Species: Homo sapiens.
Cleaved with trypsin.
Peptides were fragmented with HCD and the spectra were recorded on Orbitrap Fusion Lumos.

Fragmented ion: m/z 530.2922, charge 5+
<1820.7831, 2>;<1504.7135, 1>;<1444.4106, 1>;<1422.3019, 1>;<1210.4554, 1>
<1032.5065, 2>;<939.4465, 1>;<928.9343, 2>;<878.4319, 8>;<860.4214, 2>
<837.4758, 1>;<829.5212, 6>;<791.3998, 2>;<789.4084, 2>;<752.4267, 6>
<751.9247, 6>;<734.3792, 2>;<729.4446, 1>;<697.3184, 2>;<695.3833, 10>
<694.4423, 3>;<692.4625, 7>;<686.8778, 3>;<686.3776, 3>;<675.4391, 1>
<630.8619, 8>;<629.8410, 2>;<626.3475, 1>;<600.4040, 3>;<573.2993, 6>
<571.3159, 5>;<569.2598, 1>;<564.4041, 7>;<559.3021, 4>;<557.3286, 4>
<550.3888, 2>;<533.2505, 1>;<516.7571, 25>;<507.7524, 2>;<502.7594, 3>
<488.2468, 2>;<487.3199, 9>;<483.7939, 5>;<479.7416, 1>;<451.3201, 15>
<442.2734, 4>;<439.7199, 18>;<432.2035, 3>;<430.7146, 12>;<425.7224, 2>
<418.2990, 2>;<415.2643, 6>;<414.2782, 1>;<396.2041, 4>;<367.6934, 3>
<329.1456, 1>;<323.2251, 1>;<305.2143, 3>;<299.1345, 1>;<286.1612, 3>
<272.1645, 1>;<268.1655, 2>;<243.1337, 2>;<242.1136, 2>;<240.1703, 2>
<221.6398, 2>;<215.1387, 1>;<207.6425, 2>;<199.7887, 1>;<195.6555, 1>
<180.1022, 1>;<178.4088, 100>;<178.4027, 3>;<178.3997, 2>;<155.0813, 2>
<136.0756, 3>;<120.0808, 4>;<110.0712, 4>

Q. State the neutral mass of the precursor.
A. A neutral mass of 2646.425 Da follows from (m/z − 1.00728) × 5.

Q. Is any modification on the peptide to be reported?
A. Yes; a TMTpro tag on the N-terminus and a TMTpro tag on K17.

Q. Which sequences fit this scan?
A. [TMTpro]-HEYGSPGILEFFHHQLK[TMTpro] (confidence 0.99)

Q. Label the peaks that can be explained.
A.
- immonium H, 110.0712
- immonium F, 120.0808
- immonium Y, 136.0756
- PG internal, 155.0813
- LE-CO internal, 215.1387
- b(1)^2, 221.6398
- GSP internal, 242.1136
- LE internal, 243.1337
- PGI internal, 268.1655
- b(2)^2, 286.1612
- GSPG internal, 299.1345
- whole tag, 305.2143
- b(3)^2, 367.6934
- b(4)^2, 396.2041
- a(1), 414.2782
- y(4)^2, 415.2643
- b(5)-H2O^2, 430.7146
- FFH internal, 432.2035
- b(5)^2, 439.7199
- b(1), 442.2734
- y(1), 451.3201
- y(5)^2, 483.7939
- b(6)^2, 488.2468
- b(7)-H2O^2, 507.7524
- b(7)^2, 516.7571
- y(6)^2, 557.3286
- y(2), 564.4041
- FFHH internal, 569.2598
- b(2), 571.3159
- b(8)^2, 573.2993
- b(9)^2, 629.8410
- y(7)^2, 630.8619
- y(3)-NH3, 675.4391
- y(8)-H2O^2, 686.3776
- y(8)-H2O^2 M+1, 686.8778
- y(3), 692.4625
- y(8)^2, 695.3833
- b(3), 734.3792
- y(9)^2, 751.9247
- y(9)^2 M+1, 752.4267
- b(4), 791.3998
- y(4), 829.5212
- b(5)-H2O, 860.4214
- b(5), 878.4319
- b(7), 1032.5065

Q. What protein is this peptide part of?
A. Cytoplasmic FMR1-interacting protein 1 (CYFIP1, Q7L576), residues 965 to 981; the same sequence is also encoded elsewhere (other genes: 1).

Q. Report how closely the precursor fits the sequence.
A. The mass error is +1.6 ppm, as the calculated m/z is 530.2914.